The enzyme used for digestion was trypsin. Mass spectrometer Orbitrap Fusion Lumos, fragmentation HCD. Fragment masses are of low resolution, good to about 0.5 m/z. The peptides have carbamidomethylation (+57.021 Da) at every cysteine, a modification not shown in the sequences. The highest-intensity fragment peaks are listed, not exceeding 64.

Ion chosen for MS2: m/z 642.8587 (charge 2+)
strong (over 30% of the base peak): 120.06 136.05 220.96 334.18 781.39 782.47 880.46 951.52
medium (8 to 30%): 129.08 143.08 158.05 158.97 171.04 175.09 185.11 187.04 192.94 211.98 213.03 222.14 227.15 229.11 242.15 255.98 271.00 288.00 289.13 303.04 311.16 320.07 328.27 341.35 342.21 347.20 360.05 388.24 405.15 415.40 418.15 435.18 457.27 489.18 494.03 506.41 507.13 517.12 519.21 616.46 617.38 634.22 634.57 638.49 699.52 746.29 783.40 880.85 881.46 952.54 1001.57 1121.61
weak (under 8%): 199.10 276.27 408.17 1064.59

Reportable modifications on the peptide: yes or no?
No modifications to list.

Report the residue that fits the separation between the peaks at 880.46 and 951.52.
Here the gap is 71.06, a match for alanine (A) with its residue mass of 71.04.

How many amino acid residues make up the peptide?
11 residues in total.

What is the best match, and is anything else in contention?
YGLAVFQAFLR
Match probability: 0.99

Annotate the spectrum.
781.39: y6; 880.46: y7; 951.52: y8; 220.96: b2; 782.47: y6 M+1; 120.06: Imm-F; 334.18: b3; 175.09: y1; 952.54: y8 M+1; 1121.61: y10; 405.15: b4; 506.41: y4; 158.05: y1-NH3; 435.18: y3; 1064.59: y9

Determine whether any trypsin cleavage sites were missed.
No.

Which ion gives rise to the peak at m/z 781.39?
The signal at m/z 781.39 corresponds to y6, namely the last 6 residues (FQAFLR), charge 1+.

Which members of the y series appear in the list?
y1, y3, y4, y6, y7, y8, y9 and y10.

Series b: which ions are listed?
b2, b3 and b4.